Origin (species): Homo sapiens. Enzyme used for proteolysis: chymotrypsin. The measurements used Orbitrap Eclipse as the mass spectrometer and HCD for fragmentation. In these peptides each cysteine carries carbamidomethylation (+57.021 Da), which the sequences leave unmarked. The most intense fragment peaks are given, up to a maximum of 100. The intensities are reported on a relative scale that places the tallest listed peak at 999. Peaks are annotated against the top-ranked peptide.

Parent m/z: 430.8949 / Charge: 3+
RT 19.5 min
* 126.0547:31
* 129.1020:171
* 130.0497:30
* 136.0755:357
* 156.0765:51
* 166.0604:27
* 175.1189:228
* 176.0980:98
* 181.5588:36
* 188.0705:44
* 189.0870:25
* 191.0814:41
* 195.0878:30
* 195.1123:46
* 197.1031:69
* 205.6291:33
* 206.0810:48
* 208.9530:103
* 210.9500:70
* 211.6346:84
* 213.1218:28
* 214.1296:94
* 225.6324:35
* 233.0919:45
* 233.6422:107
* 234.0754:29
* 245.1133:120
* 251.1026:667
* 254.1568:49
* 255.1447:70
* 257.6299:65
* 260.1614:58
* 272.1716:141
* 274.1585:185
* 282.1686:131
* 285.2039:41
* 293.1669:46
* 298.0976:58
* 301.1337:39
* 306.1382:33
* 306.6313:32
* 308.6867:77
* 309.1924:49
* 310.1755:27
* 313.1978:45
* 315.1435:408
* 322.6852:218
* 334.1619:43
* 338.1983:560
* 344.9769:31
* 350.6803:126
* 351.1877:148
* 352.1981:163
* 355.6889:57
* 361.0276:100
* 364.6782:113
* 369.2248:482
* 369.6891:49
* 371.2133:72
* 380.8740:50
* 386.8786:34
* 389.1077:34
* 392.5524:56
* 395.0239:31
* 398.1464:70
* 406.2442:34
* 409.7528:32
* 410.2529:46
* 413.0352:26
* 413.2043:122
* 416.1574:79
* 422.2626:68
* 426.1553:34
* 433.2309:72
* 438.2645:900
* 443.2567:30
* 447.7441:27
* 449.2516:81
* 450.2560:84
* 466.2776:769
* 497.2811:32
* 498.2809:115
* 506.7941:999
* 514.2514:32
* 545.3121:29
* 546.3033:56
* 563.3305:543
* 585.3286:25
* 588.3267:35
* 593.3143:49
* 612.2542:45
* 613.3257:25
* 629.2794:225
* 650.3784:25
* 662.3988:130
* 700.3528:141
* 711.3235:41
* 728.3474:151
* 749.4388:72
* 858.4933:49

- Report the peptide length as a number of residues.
  11 amino acid residues.

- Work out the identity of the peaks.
  506.7941 y9 2+; 438.2645 y8 2+; 466.2776 y4; 251.1026 a2; 338.1983 y9 3+; 563.3305 y5; 369.2248 y3; 315.1435 b5 2+; 136.0755 immonium Y; 175.1189 y1; 629.2794 b5; 352.1981 y3-NH3; 728.3474 b6; 351.1877 internal-HGR; 272.1716 y2; 700.3528 a6; 282.1686 y5 2+; 662.3988 y6; 413.2043 b7 2+; 498.2809 y9-NH3 2+; 364.6782 b6 2+; 233.6422 y4 2+; 214.1296 internal-GR; 450.2560 internal-HGRV; 449.2516 y4-NH3; 416.1574 b3; 255.1447 y2-NH3; 398.1464 b3-H2O; 392.5524 y10 3+; 546.3033 y5-NH3; 858.4933 y8-NH3; 195.1123 internal-PP; 410.2529 internal-GRVP; 313.1978 internal-GRV; 612.2542 b5-NH3; 711.3235 b6-NH3; 588.3267 y10 2+; 306.1382 b5-H2O 2+; 514.2514 internal-YHGR; 409.7528 y7 2+; 306.6313 b5-NH3 2+; 195.0878 internal-HG

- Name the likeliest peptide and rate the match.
  DYHGRVPPPPR
Probability: 99%